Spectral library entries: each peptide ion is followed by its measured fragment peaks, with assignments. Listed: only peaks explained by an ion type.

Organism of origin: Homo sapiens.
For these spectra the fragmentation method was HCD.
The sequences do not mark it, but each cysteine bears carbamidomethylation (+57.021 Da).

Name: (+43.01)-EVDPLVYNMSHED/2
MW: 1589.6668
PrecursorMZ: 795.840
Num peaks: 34
102.06 20 imm E
110.07 4 imm H
136.08 5 imm Y
145.06 24 a1
173.06 100 b1
183.15 19 PL-CO internal
185.09 4 DP-CO internal
211.14 28 PL internal
213.09 4 DP internal
215.10 3 VD internal
244.13 4 a2
245.08 3 y2-H2O
272.12 17 b2
310.21 11 PLV internal
326.17 10 DPL internal
369.14 3 b3-H2O
387.15 11 b3
400.15 12 y3
425.24 7 VDPL internal
484.20 20 b4
487.18 9 y4
569.29 2 a5
587.32 2 PLVYN internal
597.29 8 b5
602.77 28 y10 2+
618.22 8 y5
732.26 14 y6
895.32 51 y7
994.39 22 y8
1107.47 8 y9
1186.51 2 y10-H2O
1204.53 38 y10
1319.56 12 y11
1418.62 4 y12
ID confidence: 0.99

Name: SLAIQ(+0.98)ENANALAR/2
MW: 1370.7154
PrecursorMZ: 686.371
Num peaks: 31
102.06 4 imm E
157.13 35 LA-CO internal
158.09 3 y1-NH3
173.13 77 a2
175.12 19 y1
185.13 18 LA internal
186.09 4 NA internal
201.12 99 b2
215.14 9 IQ(+0.98)-CO internal
243.14 11 IQ(+0.98) internal
246.16 16 y2
254.15 4 b3-H2O
259.09 4 Q(+0.98)E internal
272.16 100 b3
314.17 4 AIQ(+0.98) internal
357.25 11 a4
359.24 9 y3
385.25 7 b4
430.28 8 y4
544.32 17 y5
615.36 14 y6
729.40 29 y7
810.41 3 b8-H2O
840.44 3 y8-H2O
841.43 4 y8-NH3
858.45 41 y8
969.48 6 y9-H2O
970.47 8 y9-NH3
987.49 67 y9
1100.58 18 y10
1171.61 12 y11
ID confidence: 0.99

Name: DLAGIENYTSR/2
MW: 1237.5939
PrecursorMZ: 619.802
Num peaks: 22
136.08 21 imm Y
143.12 4 GI-CO internal
158.09 2 y1-NH3
171.11 2 GI internal
175.12 10 y1
201.12 100 a2
229.12 61 b2
242.15 5 LAG internal
244.09 4 EN internal
262.15 9 y2
282.14 3 b3-H2O
300.15 13 b3
357.18 30 b4
363.20 18 y3
526.26 15 y4
640.30 34 y5
751.33 5 y6-H2O
752.32 3 y6-NH3
769.35 71 y6
882.44 5 y7
939.45 41 y8
1010.48 25 y9
ID confidence: 0.99